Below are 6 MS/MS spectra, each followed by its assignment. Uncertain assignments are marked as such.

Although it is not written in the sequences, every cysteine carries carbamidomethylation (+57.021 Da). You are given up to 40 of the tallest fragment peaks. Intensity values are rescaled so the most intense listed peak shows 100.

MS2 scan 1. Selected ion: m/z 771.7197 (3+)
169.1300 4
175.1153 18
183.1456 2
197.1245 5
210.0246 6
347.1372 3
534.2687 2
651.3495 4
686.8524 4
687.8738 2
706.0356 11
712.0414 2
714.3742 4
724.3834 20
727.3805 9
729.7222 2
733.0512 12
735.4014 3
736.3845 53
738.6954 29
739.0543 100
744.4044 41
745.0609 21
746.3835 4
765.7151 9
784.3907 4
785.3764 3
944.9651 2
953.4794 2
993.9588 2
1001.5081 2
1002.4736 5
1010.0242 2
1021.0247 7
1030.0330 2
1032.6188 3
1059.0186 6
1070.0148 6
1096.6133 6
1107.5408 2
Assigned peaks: nothing assigned
First choice: no confident match

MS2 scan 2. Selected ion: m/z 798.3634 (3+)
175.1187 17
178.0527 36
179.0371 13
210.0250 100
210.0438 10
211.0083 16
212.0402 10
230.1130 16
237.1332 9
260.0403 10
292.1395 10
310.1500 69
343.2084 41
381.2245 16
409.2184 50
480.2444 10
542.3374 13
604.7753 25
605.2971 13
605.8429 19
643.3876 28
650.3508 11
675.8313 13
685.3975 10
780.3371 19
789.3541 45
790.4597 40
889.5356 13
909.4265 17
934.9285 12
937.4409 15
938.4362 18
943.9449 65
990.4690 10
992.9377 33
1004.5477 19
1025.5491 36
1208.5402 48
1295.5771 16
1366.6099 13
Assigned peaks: nothing assigned
First choice: no confident match

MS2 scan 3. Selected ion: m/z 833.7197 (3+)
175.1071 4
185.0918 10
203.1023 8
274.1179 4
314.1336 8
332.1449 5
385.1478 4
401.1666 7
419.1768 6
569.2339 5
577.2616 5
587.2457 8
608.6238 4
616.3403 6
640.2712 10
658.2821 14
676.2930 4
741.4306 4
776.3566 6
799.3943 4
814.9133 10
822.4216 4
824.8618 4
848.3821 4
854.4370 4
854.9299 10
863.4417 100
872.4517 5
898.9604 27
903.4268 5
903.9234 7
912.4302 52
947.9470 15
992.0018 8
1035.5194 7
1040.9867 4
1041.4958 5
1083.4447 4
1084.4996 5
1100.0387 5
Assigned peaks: nothing assigned
First choice: no confident match

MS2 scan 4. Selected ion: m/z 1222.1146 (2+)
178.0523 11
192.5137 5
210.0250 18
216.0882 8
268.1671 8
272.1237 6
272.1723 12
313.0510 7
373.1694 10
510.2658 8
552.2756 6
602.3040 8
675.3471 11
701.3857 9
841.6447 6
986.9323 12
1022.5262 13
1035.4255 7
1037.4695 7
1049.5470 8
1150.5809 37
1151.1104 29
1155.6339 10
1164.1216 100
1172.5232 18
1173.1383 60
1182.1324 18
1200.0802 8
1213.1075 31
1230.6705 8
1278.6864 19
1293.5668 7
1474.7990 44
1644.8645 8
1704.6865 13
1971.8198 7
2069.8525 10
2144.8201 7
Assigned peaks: nothing assigned
First choice: none found

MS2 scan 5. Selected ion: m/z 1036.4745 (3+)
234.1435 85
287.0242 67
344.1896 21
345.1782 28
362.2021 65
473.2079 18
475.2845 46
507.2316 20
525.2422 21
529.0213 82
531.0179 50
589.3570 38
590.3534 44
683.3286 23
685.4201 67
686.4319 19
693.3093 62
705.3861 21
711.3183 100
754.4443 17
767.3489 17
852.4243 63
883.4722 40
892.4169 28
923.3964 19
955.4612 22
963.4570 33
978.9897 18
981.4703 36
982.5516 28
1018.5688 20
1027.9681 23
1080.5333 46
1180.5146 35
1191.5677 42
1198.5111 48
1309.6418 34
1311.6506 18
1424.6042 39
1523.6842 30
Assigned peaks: 234.1435 (y2), 344.1896 (y3-18), 345.1782 (y3-17), 362.2021 (y3), 473.2079 (internal PEVM[Oxidation]), 475.2845 (y4), 507.2316 (b5-18), 525.2422 (b5), 683.3286 (a6), 685.4201 (y6), 686.4319 (y6+i), 693.3093 (b6-18), 711.3183 (b6), 754.4443 (y7-98), 852.4243 (y7), 883.4722 (y8-98), 923.3964 (b8), 955.4612 (y16^2), 963.4570 (y8-18), 981.4703 (y8), 982.5516 (y9-98), 1080.5333 (y9), 1180.5146 (b11-18), 1191.5677 (y10-17), 1198.5111 (b11), 1309.6418 (y11), 1424.6042 (b13), 1523.6842 (b14)
First choice: GHTQTWPDTSSPEVM[Oxidation]QTQVES[Phospho]PLLQSK - 0.99
PTMs: oxidation on M15 and phosphorylation on S21; Taxon: Mus musculus

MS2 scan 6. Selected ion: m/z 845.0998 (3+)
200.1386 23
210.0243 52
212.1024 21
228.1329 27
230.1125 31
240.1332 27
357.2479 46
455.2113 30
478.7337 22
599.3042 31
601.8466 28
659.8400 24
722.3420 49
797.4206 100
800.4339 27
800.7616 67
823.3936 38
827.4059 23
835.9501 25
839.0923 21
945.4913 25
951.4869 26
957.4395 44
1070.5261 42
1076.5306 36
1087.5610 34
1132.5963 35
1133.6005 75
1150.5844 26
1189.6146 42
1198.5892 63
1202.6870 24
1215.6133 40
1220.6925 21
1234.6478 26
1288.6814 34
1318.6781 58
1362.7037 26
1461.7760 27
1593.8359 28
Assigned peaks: nothing assigned
First choice: not identified

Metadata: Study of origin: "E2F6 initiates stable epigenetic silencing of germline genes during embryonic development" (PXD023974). The sample was obtained from Mus musculus. These spectra were measured on Q Exactive Plus.